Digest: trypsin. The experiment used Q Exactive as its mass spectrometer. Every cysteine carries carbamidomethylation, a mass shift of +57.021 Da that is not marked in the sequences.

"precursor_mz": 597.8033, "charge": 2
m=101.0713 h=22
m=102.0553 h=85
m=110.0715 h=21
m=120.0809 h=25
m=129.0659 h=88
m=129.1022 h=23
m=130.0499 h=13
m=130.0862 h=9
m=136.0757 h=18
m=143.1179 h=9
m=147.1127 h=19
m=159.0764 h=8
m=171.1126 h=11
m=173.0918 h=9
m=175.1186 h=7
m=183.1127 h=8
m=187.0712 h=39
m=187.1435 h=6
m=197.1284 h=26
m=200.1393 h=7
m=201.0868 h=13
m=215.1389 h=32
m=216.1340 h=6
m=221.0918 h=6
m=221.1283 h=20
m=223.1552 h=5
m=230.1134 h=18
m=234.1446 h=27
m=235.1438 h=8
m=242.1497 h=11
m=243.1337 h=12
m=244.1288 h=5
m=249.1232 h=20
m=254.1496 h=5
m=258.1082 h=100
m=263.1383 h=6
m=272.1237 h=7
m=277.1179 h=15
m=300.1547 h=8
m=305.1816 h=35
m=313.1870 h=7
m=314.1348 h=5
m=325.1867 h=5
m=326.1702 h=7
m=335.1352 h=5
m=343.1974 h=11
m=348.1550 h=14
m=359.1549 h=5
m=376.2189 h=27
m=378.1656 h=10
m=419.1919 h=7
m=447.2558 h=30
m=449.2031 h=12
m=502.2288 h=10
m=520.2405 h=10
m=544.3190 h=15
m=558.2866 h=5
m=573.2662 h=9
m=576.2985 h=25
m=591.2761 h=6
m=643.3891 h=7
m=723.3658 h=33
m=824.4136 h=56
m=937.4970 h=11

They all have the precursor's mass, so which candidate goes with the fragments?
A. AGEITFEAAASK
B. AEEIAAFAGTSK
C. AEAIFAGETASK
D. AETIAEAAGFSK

The answer is A. Ion matches (b and y): 11 for A, 3 for B, 5 for C and 3 for D.

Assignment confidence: secure
Fragment assignments: {"a2": 101.07, "imm. E": 102.06, "imm. F": 120.08, "b2": 129.07, "y1-H2O": 129.10, "y1-NH3": 130.09, "y1": 147.11, "internal AS": 159.08, "internal EA-CO": 173.09, "internal GE": 187.07, "internal IT-CO": 187.14, "internal IT-H2O": 197.13, "internal EA": 201.09, "internal IT": 215.14, "y2-H2O": 216.13, "internal TF-CO": 221.13, "a3": 230.11, "y2": 234.14, "internal EI": 243.13, "internal TF": 249.12, "b3": 258.11, "internal EAA": 272.12, "internal FE": 277.12, "internal GEI": 300.15, "y3": 305.18, "internal FEA": 348.16, "y4": 376.22, "internal TFE": 378.17, "internal FEAA": 419.19, "y5": 447.26, "internal TFEA": 449.20, "y6-H2O": 558.29, "y6": 576.30, "y7": 723.37, "y8": 824.41, "y9": 937.50}